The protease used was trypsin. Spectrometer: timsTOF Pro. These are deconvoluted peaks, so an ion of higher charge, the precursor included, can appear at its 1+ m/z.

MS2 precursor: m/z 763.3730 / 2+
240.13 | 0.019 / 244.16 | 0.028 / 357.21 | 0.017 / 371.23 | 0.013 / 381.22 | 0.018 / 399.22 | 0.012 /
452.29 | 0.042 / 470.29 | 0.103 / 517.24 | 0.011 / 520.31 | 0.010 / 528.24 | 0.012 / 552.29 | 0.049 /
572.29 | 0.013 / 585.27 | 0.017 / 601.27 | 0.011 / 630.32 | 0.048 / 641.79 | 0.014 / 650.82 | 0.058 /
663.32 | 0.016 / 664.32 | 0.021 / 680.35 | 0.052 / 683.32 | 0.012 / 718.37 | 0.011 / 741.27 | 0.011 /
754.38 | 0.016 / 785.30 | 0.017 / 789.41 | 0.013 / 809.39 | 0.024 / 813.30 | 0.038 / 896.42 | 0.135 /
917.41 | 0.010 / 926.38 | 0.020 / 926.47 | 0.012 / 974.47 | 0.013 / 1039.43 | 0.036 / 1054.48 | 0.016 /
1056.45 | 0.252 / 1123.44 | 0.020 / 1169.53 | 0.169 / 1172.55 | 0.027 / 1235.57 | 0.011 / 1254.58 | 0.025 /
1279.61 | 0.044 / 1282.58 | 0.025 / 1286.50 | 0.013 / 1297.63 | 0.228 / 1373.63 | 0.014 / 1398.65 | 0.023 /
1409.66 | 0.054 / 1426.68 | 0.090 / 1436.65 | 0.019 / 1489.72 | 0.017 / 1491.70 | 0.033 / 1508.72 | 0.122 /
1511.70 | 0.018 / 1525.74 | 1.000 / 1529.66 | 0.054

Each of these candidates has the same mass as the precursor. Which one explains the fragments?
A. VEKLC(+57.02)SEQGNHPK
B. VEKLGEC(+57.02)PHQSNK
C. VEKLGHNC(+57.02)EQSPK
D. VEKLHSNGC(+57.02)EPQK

It is A, VEKLC(+57.02)SEQGNHPK.

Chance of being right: 99%
Fragment matches: y2 at 244.16 | y3 at 381.22 | y5 at 552.29 | y6 at 680.35 | y7 at 809.39 | y8 at 896.42 | y9 at 1056.45 | y10 at 1169.53 | y10++ at 585.27 | y11 at 1297.63 | y12 at 1426.68 | b3 at 357.21 | b4 at 470.29 | b5 at 630.32 | b8 at 974.47 | b11 at 1282.58 | b11++ at 641.79 | y6-NH3 at 663.32 | y9-NH3 at 1039.43 | y11-H2O at 1279.61 | y12-NH3 at 1409.66 | b4-H2O at 452.29 | a11 at 1254.58 | parent-H2O++ at 754.38 | parent at 1525.74 | internal EKL at 371.23